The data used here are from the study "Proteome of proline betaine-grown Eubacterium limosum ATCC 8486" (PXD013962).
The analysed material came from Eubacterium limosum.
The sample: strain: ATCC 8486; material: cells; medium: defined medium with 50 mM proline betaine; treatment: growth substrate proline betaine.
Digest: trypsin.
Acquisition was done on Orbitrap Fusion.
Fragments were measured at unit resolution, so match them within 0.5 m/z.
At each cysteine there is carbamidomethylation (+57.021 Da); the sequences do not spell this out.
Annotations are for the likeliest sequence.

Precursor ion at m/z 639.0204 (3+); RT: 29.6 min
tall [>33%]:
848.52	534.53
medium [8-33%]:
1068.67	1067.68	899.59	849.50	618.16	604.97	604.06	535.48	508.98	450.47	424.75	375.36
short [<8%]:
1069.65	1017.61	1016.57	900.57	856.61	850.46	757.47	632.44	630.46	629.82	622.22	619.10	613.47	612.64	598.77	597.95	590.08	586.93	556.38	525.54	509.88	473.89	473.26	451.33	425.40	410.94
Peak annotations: y6 at 630.46, y9 +PAT at 899.59, y9++ at 450.47, y11 +PA at 1067.68, y11++ at 534.53, y13++ +PV at 632.44, b7++ at 375.36, b8 +V at 848.52, b8++ at 424.75, b9++ +P at 473.26, b10 +A at 1016.57, b10++ at 508.98, b17++ at 856.61, b8 13C at 849.50, y9 13C at 900.57, b10 13C at 1017.61, y11 13C at 1068.67
Match: CAHGLLPVPAPATAEIIGK (0.90)
Mods: only the fixed ones
Molecular formula: C86H143N23O24S
Theoretical neutral mass: 1914.0397 Da
Explained intensity: 69%
Source protein: Pyridinium-3,5-bisthiocarboxylic acid mononucleotide nickel insertion protein (larC, A0ABT5USZ5)
Location: 159-177
Residues whose order the peaks leave open: C1-L6, P11-T13, A14-I17, G18-K19